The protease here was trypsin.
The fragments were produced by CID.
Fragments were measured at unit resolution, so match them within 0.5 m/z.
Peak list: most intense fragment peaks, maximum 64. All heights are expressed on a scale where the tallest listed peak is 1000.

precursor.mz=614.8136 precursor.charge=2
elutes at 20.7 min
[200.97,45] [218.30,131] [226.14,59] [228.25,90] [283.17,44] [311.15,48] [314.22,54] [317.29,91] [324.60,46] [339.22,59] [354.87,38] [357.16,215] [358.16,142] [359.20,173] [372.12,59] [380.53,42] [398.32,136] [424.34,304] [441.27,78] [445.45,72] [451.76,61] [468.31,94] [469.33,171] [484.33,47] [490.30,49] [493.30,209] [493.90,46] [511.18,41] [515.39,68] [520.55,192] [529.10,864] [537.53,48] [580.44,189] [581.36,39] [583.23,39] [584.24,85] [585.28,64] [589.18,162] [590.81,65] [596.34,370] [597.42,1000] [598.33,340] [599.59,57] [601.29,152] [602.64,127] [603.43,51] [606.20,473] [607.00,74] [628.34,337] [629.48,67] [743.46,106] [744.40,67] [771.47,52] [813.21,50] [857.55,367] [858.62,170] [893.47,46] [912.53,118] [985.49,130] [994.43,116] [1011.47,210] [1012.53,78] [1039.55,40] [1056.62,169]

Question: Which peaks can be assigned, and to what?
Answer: y10++ (529.10), p-H2O++ (606.20), y8 (857.55), y6 (628.34), b10 (1011.47), y9++ (493.30), b5-NH3 (469.33), y8 isotope (858.62), y10 (1056.62), b6 (601.29), y4-H2O (398.32), y2 (218.30), y9 (985.49), b9 (912.53), b10-NH3 (994.43), y7 (743.46), b5-H2O (468.31), y3 (317.29), b6-NH3 (584.24), b10 isotope (1012.53), y6 isotope (629.48), b3-H2O (226.14), b8 (813.21), y10-NH3 (1039.55), b6-H2O (583.23)

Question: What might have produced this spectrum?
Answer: TAAQNDPDVVAK (0.99)

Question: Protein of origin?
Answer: Phosphoglucosamine mutase (glmM, A0A1M6FJV8, Butyrivibrio fibrisolvens), residues 395 to 406.

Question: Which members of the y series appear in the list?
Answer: y2, y3, y6, y7, y8, y9 and y10.

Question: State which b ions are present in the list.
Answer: b6, b8, b9 and b10.